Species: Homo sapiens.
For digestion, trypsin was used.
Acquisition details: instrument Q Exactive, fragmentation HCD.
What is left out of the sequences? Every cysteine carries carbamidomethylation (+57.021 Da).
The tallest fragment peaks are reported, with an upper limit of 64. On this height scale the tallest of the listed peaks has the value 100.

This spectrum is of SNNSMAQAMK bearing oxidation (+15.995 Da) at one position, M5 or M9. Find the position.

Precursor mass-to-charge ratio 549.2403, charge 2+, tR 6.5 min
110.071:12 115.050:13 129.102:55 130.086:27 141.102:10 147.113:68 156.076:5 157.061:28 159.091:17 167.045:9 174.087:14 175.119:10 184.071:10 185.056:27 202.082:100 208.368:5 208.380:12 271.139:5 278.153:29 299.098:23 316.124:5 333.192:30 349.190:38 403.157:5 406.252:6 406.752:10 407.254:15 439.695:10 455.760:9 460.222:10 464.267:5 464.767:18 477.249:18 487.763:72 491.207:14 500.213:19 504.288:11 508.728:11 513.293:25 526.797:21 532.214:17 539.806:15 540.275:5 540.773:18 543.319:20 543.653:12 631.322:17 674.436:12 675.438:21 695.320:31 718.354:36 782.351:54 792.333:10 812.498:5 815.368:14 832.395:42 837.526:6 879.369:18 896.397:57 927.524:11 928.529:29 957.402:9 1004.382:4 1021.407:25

Position of the modification: M5. Written out: SNNSM(+15.99)AQAMK. The observation of y2 at 278.153, y3 at 349.190 and y4 at 477.249 is consistent with M5 and inconsistent with M9.

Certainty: 99%
Fragment matches: 129.102 y1-H2O; 130.086 y1-NH3; 147.113 y1; 174.087 a2; 184.071 b2-H2O; 185.056 b2-NH3; 202.082 b2; 271.139 internal AQA; 278.153 y2; 299.098 b3-NH3; 316.124 b3; 349.190 y3; 403.157 b4; 439.695 y8-H2O++; 460.222 y4-NH3; 477.249 y4; 631.322 y6-CH4SO; 695.320 y6; 718.354 y7-CH4SO; 782.351 y7; 832.395 y8-CH4SO; 879.369 y8-NH3; 896.397 y8